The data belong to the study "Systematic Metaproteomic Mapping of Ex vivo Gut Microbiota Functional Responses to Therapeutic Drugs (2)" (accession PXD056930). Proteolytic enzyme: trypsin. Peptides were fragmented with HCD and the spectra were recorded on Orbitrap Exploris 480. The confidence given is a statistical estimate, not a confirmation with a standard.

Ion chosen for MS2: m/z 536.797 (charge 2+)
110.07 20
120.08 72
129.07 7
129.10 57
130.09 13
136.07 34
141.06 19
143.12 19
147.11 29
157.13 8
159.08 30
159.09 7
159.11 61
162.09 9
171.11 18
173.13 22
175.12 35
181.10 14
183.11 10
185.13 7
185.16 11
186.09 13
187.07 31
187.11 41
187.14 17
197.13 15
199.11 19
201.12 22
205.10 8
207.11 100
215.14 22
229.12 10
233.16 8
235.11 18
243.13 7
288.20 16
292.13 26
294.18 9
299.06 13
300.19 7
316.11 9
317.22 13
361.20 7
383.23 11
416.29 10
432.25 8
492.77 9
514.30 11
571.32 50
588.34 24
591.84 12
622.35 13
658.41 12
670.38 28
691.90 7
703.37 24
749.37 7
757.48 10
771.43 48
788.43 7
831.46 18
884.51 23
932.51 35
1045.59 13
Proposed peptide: GEEVEIVGIK
Chance of being right: 90%
Molecular formula: C47H81N11O17
Matched intensity: 17%
Backbone bonds with an ion: 6 of 9
Peptide ends: one end was not made by the enzyme
Residues whose order the peaks leave open: G1-E2, E5-I6, G8-I9
Annotated peaks: y1-H2O 129.10, y1-NH3 130.09, y1 147.11, a2 159.08, b2 187.07, y3-NH3 300.19, b3 316.11, y3 317.22, y4 416.29, y6 658.41, y7 757.48